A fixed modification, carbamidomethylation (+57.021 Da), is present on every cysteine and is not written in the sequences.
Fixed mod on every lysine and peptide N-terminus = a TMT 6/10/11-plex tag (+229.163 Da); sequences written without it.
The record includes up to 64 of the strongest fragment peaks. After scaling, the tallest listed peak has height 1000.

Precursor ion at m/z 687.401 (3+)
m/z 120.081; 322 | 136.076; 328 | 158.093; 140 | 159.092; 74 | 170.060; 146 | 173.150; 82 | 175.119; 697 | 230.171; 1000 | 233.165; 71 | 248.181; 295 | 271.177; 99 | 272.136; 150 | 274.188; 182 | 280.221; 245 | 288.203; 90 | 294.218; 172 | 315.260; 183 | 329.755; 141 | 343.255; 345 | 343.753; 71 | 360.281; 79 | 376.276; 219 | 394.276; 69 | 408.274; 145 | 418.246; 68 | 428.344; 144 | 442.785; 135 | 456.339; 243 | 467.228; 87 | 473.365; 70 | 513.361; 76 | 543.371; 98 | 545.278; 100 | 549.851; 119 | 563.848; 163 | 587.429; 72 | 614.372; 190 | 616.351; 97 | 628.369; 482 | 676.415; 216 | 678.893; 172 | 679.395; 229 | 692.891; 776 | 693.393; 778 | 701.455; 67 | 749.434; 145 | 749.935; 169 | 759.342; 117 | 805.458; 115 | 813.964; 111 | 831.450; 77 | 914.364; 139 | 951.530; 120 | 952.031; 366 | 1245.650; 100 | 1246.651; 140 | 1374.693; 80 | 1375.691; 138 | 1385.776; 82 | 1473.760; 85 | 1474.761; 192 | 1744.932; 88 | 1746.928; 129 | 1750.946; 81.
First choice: KVES[-18.0106]LEEEIQFLR
Est. probability: 0.85
Alternative assignments: anything else (0.15)
Mods: dehydration on S4
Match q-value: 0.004
From protein: Glial fibrillary acidic protein (Gfap, P03995)
Protein positions: 186-198
Order taken from the database: L5-E6, Q10-F11
Peak assignments: 120.081 -> imm(F), 158.093 -> y1-NH3, 175.119 -> y1, 230.171 -> intact tag, 271.177 -> y2-NH3, 288.203 -> y2, 294.218 -> b1^2, 343.753 -> b2^2, 408.274 -> b3^2, 418.246 -> y3-NH3, 442.785 -> b4^2, 563.848 -> b6^2, 587.429 -> b1, 628.369 -> b7^2, 676.415 -> y5, 692.891 -> b8^2, 693.393 -> b8^2 iso1, 749.434 -> b9^2, 749.935 -> b9^2 iso1, 805.458 -> y6, 1245.650 -> y10, 1246.651 -> y10 iso1, 1374.693 -> y11, 1473.760 -> y12

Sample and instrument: Origin (species): Mus musculus. Experimental condition: material: spinal cord, Triton X-100 insoluble fraction; extract: 0.5% Triton X-100 insoluble fraction. Cleavage enzyme: trypsin. Measured on Orbitrap Fusion Lumos.